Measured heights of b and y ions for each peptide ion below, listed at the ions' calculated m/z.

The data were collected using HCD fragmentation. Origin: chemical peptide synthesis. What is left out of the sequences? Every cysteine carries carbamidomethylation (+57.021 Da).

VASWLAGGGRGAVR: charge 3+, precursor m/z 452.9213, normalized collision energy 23
171.113	180 = b2;
258.145	30 = b3;
365.209	70 = y8++;
400.728	240 = y9++;
457.270	360 = y10++;
550.310	190 = y11++;
593.826	999 = y12++;
629.344	320 = y13++

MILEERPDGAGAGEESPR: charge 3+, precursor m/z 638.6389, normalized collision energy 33
175.119	30 = y1;
245.132	160 = b2;
272.172	30 = y2;
358.216	20 = b3;
359.204	70 = y3;
488.246	80 = y4;
571.757	10 = y12++;
617.289	20 = y5;
649.808	70 = y13++;
674.310	90 = y6;
714.329	210 = y14++;
745.348	20 = y7;
778.850	270 = y15++;
802.369	50 = y8;
835.392	999 = y16++;
873.406	10 = y9;
891.935	150 = y17++;
930.428	150 = y10;
1142.507	70 = y12

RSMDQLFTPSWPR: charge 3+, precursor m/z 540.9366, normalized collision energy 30
175.119	80 = y1;
272.172	80 = y2;
309.637	60 = b5++;
321.672	310 = y5++;
366.179	40 = b6++;
372.195	80 = y6++;
458.251	100 = y3;
490.208	210 = b4;
545.283	200 = y4;
618.266	689 = b5;
642.336	999 = y5;
689.335	160 = y11++;
731.350	659 = b6;
743.383	380 = y6;
878.419	190 = b7;
890.452	240 = y7;
979.467	80 = b8;
1003.536	10 = y8

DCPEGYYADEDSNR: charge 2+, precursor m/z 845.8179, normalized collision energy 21
276.065	150 = b2;
376.194	20 = y3;
491.221	20 = y4;
502.160	40 = b4;
559.182	30 = b5;
620.263	20 = y5;
708.289	999 = y12++;
722.245	80 = b6;
735.290	50 = y6;
788.304	30 = y13++;
806.328	100 = y7;
885.308	40 = b7;
956.345	20 = b8;
969.391	160 = y8;
1132.454	40 = y9;
1189.476	100 = y10;
1318.518	10 = y11;
1415.571	160 = y12

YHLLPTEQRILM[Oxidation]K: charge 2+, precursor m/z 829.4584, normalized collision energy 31
294.148	20 = y2;
301.130	849 = b2;
414.214	999 = b3;
527.298	280 = b4;
566.313	40 = y9++;
622.855	20 = y10++;
679.397	40 = y11++;
682.888	20 = b11++;
747.927	100 = y12++;
756.406	30 = b12++;
804.476	40 = y6;
1034.566	30 = y8;
1131.619	849 = y9;
1244.703	270 = y10;
1357.787	230 = y11;
1364.769	20 = b11

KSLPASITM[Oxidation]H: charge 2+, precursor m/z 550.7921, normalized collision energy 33
156.077	999 = y1;
216.134	190 = b2;
303.112	240 = y2;
329.218	410 = b3;
386.687	290 = y7++;
399.740	10 = b8++;
404.160	400 = y3;
443.229	70 = y8++;
497.308	20 = b5;
517.244	70 = y4;
584.340	40 = b6;
604.276	160 = y5;
675.313	110 = y6;
697.424	40 = b7;
772.366	619 = y7;
798.472	30 = b8;
885.450	60 = y8;
945.507	30 = b9;
972.482	80 = y9

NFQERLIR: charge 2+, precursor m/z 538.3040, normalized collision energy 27
175.119	999 = y1;
262.119	160 = b2;
279.198	240 = y4++;
288.203	60 = y2;
343.719	30 = y5++;
390.177	110 = b3;
401.287	50 = y3;
407.748	60 = y6++;
481.283	150 = y7++;
519.220	70 = b4;
557.388	170 = y4;
675.321	80 = b5;
788.405	140 = b6;
901.489	769 = b7

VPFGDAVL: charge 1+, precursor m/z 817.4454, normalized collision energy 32
197.128	290 = b2;
231.170	30 = y2;
344.197	110 = b3;
401.218	90 = b4;
516.245	250 = b5;
587.282	999 = b6;
621.324	10 = y6;
686.351	330 = b7;
718.377	320 = y7

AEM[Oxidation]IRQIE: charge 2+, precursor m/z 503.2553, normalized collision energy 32
148.060	624 = y1;
201.087	697 = b2;
261.145	125 = y2;
309.157	62 = b5++;
348.122	312 = b3;
373.187	312 = b6++;
545.304	801 = y4;
617.308	406 = b5;
658.388	937 = y5;
745.366	822 = b6;
805.424	999 = y6;
858.450	187 = b7;
934.466	62 = y7

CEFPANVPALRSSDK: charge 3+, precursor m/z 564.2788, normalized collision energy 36
147.113	100 = y1;
290.081	410 = b2;
437.149	170 = b3;
437.243	170 = y8++;
486.777	10 = y9++;
543.799	20 = y10++;
579.317	30 = y11++;
592.305	10 = y5;
605.239	10 = b5;
627.844	90 = y12++;
701.378	30 = y13++;
705.389	50 = y6;
719.282	40 = b6;
776.426	70 = y7;
873.479	999 = y8;
972.547	70 = y9;
1086.590	90 = y10;
1157.627	70 = y11

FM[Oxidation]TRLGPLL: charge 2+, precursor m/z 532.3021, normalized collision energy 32
132.102	290 = y1;
245.186	30 = y2;
276.634	10 = b4++;
295.111	90 = b2;
342.239	90 = y3;
361.686	280 = b6++;
396.159	20 = b3;
399.260	40 = y4;
410.213	410 = b7++;
466.755	80 = b8++;
552.260	110 = b4;
665.344	70 = b5;
668.445	90 = y6;
722.365	999 = b6;
769.493	839 = y7;
819.418	30 = b7;
916.528	200 = y8;
932.502	350 = b8

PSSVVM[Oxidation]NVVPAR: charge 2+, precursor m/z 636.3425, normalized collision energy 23
175.119	60 = y1;
185.092	120 = b2;
246.156	20 = y2;
272.124	90 = b3;
343.209	999 = y3;
371.193	180 = b4;
401.716	10 = y7++;
442.277	300 = y4;
451.250	30 = y8++;
470.261	140 = b5;
541.346	60 = y5;
544.300	60 = y10++;
587.816	40 = y11++;
617.296	60 = b6;
655.389	140 = y6;
731.339	20 = b7;
802.424	200 = y7;
830.408	110 = b8;
901.492	220 = y8;
929.476	270 = b9;
1000.561	40 = y9;
1087.593	100 = y10;
1097.566	20 = b11;
1174.625	50 = y11

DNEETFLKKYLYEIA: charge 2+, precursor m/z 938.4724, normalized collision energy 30
203.139	437 = y2;
230.077	999 = b2;
332.182	75 = y3;
359.120	887 = b3;
488.162	312 = b4;
495.245	112 = y4;
589.210	325 = b5;
634.812	87 = b10++;
691.354	62 = b11++;
736.278	137 = b6;
772.885	112 = b12++;
837.406	437 = b13++;
849.362	162 = b7;
880.959	175 = y14++;
893.949	275 = b14++;
899.487	175 = y7;
1027.582	200 = y8;
1105.552	100 = b9;
1140.666	100 = y9;
1268.616	150 = b10;
1287.735	125 = y10;
1381.700	175 = b11;
1388.782	75 = y11

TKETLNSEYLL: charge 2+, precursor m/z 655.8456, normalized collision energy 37
132.102	999 = y1;
230.150	460 = b2;
245.186	969 = y2;
344.187	110 = b6++;
359.193	370 = b3;
387.703	50 = b7++;
452.225	40 = b8++;
460.240	250 = b4;
537.292	40 = y4;
573.324	380 = b5;
687.367	340 = b6;
774.399	300 = b7;
903.442	999 = b8;
1066.505	559 = b9;
1179.589	70 = b10